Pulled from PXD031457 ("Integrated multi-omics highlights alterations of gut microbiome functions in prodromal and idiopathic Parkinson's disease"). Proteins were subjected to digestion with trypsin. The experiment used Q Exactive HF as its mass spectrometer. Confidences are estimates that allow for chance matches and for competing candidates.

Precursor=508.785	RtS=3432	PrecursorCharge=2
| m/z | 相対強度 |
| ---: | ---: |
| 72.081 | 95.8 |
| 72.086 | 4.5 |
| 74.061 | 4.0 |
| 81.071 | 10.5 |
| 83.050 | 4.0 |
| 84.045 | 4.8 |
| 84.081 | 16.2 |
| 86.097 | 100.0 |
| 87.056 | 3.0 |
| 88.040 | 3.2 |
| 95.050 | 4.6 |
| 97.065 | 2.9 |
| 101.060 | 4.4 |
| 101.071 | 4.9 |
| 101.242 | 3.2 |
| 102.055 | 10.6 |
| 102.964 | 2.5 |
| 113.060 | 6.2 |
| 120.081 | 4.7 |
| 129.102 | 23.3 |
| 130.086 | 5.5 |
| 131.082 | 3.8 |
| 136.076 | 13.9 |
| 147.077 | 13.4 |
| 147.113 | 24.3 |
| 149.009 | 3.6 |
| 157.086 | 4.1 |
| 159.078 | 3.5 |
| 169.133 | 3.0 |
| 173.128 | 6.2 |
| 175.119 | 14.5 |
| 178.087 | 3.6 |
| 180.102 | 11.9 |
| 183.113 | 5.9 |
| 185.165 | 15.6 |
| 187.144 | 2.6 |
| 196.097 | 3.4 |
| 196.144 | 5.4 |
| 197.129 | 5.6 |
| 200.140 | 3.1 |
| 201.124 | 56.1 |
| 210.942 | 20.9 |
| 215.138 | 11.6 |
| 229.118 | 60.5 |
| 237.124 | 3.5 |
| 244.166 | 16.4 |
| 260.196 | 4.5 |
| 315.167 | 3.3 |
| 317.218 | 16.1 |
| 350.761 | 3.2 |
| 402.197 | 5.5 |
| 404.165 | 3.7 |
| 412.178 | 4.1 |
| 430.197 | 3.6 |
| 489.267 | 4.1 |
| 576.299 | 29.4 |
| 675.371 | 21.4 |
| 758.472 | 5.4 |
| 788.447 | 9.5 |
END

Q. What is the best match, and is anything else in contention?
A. VELVSGDGLK (0.99)

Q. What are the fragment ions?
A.
* 147.11 = y1
* 260.20 = y2
* 317.22 = y3
* 489.27 = y5
* 576.30 = y6
* 675.37 = y7
* 788.45 = y8
* 229.12 = b2
* 129.10 = y1-H2O
* 130.09 = y1-NH3
* 201.12 = a2
* 72.08 = imm. V
* 84.05 = imm. E-H2O
* 84.08 = imm. K-NH3
* 86.10 = imm. L/I
* 88.04 = imm. D
* 102.06 = imm. E

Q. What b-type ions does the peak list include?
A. b2.

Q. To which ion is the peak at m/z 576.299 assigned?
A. m/z 576.299 corresponds to y6, i.e. the last 6 residues (SGDGLK), charge 1+.